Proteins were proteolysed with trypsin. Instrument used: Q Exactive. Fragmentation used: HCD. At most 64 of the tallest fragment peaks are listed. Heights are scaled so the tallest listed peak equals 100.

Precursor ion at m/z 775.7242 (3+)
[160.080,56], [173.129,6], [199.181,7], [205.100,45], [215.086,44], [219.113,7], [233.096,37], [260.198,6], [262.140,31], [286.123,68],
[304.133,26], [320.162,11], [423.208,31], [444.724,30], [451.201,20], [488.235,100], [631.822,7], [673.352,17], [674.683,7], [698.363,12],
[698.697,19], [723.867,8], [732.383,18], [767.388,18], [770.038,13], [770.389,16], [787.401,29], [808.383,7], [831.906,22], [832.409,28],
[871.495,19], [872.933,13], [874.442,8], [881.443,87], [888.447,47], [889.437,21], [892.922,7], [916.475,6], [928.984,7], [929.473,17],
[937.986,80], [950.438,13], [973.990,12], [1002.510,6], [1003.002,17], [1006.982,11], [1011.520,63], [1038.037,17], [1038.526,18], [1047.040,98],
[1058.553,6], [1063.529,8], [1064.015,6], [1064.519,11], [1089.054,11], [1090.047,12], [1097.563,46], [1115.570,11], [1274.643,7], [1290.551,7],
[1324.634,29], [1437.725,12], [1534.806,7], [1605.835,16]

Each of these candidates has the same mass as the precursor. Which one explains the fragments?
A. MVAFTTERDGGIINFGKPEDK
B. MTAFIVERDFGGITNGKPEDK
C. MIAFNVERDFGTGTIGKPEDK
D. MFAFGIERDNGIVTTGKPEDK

Answer: B

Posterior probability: 99%
Fragment assignments:
262.140 y2
488.235 y4
673.352 y6
787.401 y7
888.447 y8
444.724 y8^2+
1058.553 y10
1115.570 y11
631.822 y12^2+
767.388 y14^2+
831.906 y15^2+
881.443 y16^2+
937.986 y17^2+
1011.520 y18^2+
674.683 y18^3+
1047.040 y19^2+
698.363 y19^3+
1097.563 y20^2+
233.096 b2
304.133 b3
451.201 b4
1063.529 b9
1324.634 b12
1437.725 b13
872.933 y16-NH3^2+
928.984 y17-H2O^2+
929.473 y17-NH3^2+
1002.510 y18-H2O^2+
1003.002 y18-NH3^2+
1038.037 y19-H2O^2+
1038.526 y19-NH3^2+
1089.054 y20-NH3^2+
215.086 b2-H2O
286.123 b3-H2O
205.100 a2
423.208 a4
219.113 int(AF)
320.162 int(TAF)
698.697 y19^3+ M+1
832.409 y15^2+ M+1